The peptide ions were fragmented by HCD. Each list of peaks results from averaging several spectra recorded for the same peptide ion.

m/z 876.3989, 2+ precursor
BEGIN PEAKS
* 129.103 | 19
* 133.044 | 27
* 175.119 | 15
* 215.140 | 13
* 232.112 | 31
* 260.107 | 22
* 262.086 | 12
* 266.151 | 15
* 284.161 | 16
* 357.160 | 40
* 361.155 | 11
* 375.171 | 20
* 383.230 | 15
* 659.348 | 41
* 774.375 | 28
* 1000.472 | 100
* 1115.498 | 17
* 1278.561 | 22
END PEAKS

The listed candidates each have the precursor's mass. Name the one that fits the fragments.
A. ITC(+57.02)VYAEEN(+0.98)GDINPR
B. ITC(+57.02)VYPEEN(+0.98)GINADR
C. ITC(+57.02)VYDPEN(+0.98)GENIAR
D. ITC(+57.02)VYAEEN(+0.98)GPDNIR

ITC(+57.02)VYDPEN(+0.98)GENIAR, labeled C. Matched b and y ions stand at 5 for A, 5 for B, 8 for C and 5 for D.

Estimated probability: 98%
What each peak is: imm. C(cam) (133.044), y1 (175.119), b2 (215.140), int. C(+57.02)V-CO (232.112), int. C(+57.02)V (260.107), int. TC(+57.02) (262.086), b3-H2O (357.160), int. TC(+57.02)V (361.155), b3 (375.171), y6 (659.348), y7 (774.375), y9 (1000.472), y10 (1115.498), y11 (1278.561)